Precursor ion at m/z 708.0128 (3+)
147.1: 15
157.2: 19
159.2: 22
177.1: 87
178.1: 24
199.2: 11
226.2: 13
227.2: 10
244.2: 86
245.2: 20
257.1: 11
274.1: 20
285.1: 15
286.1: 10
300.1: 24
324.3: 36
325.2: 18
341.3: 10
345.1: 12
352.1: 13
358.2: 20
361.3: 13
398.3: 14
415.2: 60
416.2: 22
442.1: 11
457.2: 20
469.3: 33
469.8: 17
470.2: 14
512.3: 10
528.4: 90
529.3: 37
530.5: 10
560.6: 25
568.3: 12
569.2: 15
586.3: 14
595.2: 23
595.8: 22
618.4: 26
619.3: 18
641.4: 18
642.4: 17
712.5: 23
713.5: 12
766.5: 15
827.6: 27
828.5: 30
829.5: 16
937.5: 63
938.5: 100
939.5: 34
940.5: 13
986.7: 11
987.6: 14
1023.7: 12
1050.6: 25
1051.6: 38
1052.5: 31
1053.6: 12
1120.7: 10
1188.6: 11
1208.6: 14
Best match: [Carbamidomethyl]-FFEHFGDLSSADAILGNPK
Posterior probability: 0.60
Other candidates: FFEH[Carbamidomethyl]FGDLSSADAILGNPK 0.05
Measured neutral mass: 2121.017 Da
Assigned peaks (first sequence):
528.4: y5
177.1: a1
244.2: y2
937.5: b7
415.2: y4
529.3: y5 isotope
324.3: a2
469.3: b7++
827.6: y8
618.4: b4
1050.6: b8
712.5: y7
416.2: y4 isotope
358.2: y3
641.4: y6
569.2: b9++
147.1: y1
398.3: y4-NH3
226.2: y2-H2O
352.1: b2
713.5: y7 isotope

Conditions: Enzyme used for proteolysis: trypsin. Fragmentation mode: HCD. Fragment m/z values are accurate only to about 0.5.